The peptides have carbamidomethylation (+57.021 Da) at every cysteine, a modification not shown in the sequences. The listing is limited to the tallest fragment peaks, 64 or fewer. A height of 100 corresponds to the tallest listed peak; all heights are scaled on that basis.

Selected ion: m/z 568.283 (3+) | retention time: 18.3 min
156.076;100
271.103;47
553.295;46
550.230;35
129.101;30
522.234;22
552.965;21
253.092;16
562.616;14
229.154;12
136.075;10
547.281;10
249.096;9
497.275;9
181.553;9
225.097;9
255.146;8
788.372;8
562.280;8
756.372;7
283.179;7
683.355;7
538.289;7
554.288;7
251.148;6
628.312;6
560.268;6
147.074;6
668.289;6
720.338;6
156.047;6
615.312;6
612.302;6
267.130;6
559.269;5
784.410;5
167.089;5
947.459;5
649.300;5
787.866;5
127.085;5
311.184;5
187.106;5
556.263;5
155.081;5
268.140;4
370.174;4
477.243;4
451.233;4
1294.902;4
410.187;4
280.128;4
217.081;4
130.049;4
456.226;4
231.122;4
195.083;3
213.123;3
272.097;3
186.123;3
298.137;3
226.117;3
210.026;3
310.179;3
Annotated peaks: immonium Y at 136.075, b(2)-NH3 at 213.123, y(2) at 255.146, b(8)-H2O(2+) at 451.233, y(5) at 497.275, y(10)(2+) at 538.289, p-H2O(3+) at 562.280, p-NH3(3+) at 562.616, y(6) at 612.302, y(12)(2+) at 615.312, y(7) at 683.355, y(8) at 784.410, y(15)(2+) at 787.866, y(15)(2+) isotope at 788.372, y(9) at 947.459
Peptide: KTDEPGKYTADGGKHV, probability 0.99
Modified residues: none | Chemical formula: C73H115N21O26 | Backbone bonds with an ion: 9 of 15 | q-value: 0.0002 | Precursor neutral mass: 1701.827 Da

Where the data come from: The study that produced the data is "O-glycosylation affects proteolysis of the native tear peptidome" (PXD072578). Sampled organism(s): Homo sapiens. Endogenous (native) tear fluid peptides were profiled to characterise circulating O-glycopeptides and how O-glycan proximity affects proteolytic cleavage. Tear fluid from two individual donors and one pooled sample was analysed label-free without enzymatic digestion. Recorded for this sample: material: tear fluid; extract: endogenous peptides (10 kDa filtrate). Digestion: none; peptides measured without protease treatment. Fragmentation: HCD; instrument: Orbitrap Eclipse.